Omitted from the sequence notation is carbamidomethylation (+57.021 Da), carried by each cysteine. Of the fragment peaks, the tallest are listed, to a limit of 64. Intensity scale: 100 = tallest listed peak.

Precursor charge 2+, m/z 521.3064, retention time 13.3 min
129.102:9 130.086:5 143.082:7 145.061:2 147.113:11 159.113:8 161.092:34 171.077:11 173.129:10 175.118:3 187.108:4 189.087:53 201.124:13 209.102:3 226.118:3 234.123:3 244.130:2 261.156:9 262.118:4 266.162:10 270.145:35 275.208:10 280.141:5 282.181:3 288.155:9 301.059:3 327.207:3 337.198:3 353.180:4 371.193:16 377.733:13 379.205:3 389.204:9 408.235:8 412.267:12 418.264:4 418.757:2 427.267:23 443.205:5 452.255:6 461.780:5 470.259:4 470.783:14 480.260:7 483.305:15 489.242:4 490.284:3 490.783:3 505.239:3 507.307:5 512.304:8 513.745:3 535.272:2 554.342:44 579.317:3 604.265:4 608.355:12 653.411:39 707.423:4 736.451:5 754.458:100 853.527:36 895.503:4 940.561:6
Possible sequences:
1) TSVTVAAHKK [confident, 99%]
Theoretical neutral mass: 1040.5978 Da
Explained intensity: 86%
Protein: Inter-alpha-trypsin inhibitor heavy chain 3b, tandem duplicate 1 (LOC127372346, A0A8P4KPX1)
Residues: 124-133
Residues the ladder does not order: none
Ions assigned: y1 147.11, y2 275.21, y3 412.27, y4 483.31, y5 554.34, y6 653.41, y6(2+) 327.21, y7 754.46, y7(2+) 377.73, y8 853.53, y8(2+) 427.27, y9 940.56, y9(2+) 470.78, b2 189.09, b3 288.16, b4 389.20, b9 895.50, y1-18 129.10, y1-17 130.09, y7-18 736.45, y8-18(2+) 418.26, y8-17(2+) 418.76, y9-18(2+) 461.78, b2-18 171.08, b3-18 270.15, b4-18 371.19, b5-18 470.26, a2 161.09, precursor-18(2+) 512.30, internal AA 143.08, internal SV-28 159.11, internal VT-28 173.13, internal SV 187.11, internal VT 201.12, internal AH 209.10, internal HK 266.16, internal AAH 280.14, internal AHK 337.20, internal AAHK 408.24

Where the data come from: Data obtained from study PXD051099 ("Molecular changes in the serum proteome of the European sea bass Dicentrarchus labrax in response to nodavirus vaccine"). The sample was prepared from Dicentrarchus labrax. Sample conditions: material: blood serum. Digestion protease: trypsin. Recorded on Orbitrap Exploris 480.